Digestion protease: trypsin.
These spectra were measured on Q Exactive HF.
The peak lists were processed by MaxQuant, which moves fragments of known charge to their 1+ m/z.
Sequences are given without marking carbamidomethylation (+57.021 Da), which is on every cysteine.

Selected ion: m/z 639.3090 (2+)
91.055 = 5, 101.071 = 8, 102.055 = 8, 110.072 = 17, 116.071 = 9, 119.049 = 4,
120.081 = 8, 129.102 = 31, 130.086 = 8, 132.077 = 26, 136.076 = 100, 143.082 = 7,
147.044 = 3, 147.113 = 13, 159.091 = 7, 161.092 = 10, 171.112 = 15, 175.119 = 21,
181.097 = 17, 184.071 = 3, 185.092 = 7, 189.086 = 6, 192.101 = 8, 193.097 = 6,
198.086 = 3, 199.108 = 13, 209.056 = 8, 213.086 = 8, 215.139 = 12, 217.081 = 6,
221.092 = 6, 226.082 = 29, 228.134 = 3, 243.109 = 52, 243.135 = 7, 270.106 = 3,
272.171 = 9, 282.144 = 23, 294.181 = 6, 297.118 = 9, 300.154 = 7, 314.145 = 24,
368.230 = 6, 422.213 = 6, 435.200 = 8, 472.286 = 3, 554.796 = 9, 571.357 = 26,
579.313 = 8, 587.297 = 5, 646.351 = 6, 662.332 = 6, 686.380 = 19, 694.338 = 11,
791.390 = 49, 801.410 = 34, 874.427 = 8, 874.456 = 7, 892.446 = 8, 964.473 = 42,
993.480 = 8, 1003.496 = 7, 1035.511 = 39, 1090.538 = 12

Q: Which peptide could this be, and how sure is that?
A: {"NQAYN[Deamidated]DVSPLR": "99%"}

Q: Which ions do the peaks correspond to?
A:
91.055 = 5 [unassigned], 101.071 = 8 [imm Q], 102.055 = 8 [unassigned], 110.072 = 17 [unassigned], 116.071 = 9 [unassigned], 119.049 = 4 [unassigned],
120.081 = 8 [unassigned], 129.102 = 31 [unassigned], 130.086 = 8 [unassigned], 132.077 = 26 [unassigned], 136.076 = 100 [imm Y], 143.082 = 7 [unassigned],
147.044 = 3 [unassigned], 147.113 = 13 [unassigned], 159.091 = 7 [unassigned], 161.092 = 10 [unassigned], 171.112 = 15 [unassigned], 175.119 = 21 [y1],
181.097 = 17 [unassigned], 184.071 = 3 [unassigned], 185.092 = 7 [internal-SP], 189.086 = 6 [unassigned], 192.101 = 8 [unassigned], 193.097 = 6 [unassigned],
198.086 = 3 [unassigned], 199.108 = 13 [unassigned], 209.056 = 8 [unassigned], 213.086 = 8 [unassigned], 215.139 = 12 [unassigned], 217.081 = 6 [unassigned],
221.092 = 6 [unassigned], 226.082 = 29 [b2-NH3], 228.134 = 3 [unassigned], 243.109 = 52 [b2], 243.135 = 7 [unassigned], 270.106 = 3 [unassigned],
272.171 = 9 [unassigned], 282.144 = 23 [unassigned], 294.181 = 6 [unassigned], 297.118 = 9 [b3-NH3], 300.154 = 7 [unassigned], 314.145 = 24 [b3],
368.230 = 6 [y3-NH3], 422.213 = 6 [unassigned], 435.200 = 8 [unassigned], 472.286 = 3 [y4], 554.796 = 9 [unassigned], 571.357 = 26 [y5],
579.313 = 8 [unassigned], 587.297 = 5 [unassigned], 646.351 = 6 [unassigned], 662.332 = 6 [unassigned], 686.380 = 19 [y6], 694.338 = 11 [unassigned],
791.390 = 49 [unassigned], 801.410 = 34 [y7], 874.427 = 8 [unassigned], 874.456 = 7 [unassigned], 892.446 = 8 [unassigned], 964.473 = 42 [y8],
993.480 = 8 [unassigned], 1003.496 = 7 [unassigned], 1035.511 = 39 [y9], 1090.538 = 12 [unassigned]

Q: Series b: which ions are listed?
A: b2 and b3.